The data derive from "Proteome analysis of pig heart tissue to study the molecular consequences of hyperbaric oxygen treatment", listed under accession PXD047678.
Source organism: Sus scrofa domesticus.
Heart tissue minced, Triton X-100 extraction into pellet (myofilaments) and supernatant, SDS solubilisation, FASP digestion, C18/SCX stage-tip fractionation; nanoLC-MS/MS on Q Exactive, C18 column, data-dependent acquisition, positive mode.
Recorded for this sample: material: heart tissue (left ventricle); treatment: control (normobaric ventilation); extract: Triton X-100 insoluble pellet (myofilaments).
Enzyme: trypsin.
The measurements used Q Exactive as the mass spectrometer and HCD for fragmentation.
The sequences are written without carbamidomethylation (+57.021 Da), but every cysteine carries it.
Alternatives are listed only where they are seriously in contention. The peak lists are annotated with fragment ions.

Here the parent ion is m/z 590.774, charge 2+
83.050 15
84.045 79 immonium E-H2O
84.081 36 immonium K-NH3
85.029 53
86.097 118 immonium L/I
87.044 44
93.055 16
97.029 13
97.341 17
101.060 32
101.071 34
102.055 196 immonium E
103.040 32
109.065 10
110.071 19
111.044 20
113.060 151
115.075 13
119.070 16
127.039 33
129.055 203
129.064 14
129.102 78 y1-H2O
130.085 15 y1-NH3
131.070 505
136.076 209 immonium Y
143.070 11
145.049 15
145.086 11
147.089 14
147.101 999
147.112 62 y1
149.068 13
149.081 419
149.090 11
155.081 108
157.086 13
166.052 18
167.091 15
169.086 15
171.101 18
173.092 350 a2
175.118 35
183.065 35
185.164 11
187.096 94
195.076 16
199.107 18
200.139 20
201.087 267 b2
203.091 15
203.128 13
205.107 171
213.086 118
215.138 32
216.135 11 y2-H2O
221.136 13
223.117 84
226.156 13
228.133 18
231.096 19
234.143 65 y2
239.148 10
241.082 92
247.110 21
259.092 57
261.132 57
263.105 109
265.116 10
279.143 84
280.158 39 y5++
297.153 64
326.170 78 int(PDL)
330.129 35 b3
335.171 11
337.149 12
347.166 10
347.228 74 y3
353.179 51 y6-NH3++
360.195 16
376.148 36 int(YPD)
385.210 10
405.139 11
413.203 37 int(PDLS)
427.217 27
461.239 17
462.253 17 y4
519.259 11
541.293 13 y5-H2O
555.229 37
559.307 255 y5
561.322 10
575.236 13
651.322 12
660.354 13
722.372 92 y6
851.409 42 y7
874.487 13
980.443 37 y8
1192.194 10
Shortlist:
#1 AEEEYPDLSK (0.99)
Elemental formula: C51H77N11O21; Theoretical neutral mass: 1179.5295 Da; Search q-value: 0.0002; From protein: Creatine kinase M-type (CKM, Q5XLD3); Residues: 16-25; Taxon: Sus scrofa; Order taken from the database: A1-E2